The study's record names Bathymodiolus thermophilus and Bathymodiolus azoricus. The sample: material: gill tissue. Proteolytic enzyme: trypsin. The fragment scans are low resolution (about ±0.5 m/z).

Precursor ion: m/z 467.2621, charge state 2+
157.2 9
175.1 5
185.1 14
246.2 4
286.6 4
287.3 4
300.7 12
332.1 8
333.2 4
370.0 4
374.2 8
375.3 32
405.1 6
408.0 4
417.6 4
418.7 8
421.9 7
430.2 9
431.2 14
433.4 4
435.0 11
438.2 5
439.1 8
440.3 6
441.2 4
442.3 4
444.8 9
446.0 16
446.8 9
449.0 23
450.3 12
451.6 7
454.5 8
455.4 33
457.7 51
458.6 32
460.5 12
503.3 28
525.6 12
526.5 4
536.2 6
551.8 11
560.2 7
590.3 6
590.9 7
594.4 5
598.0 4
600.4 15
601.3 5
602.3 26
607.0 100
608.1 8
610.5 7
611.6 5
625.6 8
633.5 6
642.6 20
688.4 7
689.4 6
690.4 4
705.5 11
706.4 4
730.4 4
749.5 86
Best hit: AIFVEQAR
Match confidence: 0.99
Mods: none | Elemental formula: C42H68N12O12 | Calculated mass: 932.5080 Da | Explained intensity: 30% | Bond coverage: 6 of 7 | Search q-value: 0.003 | Observed mass: 932.510 Da | Order not shown by the fragments: A1-I2
What each peak is: 175.1 = y1 +R, 246.2 = y2 +A, 374.2 = y3 +Q, 503.3 = y4 +E, 602.3 = y5 +V, 749.5 = y6 +F, 375.3 = y6(2+), 185.1 = b2 +AI, 332.1 = b3 +F, 431.2 = b4 +V, 560.2 = b5 +E, 688.4 = b6 +Q, 157.2 = a2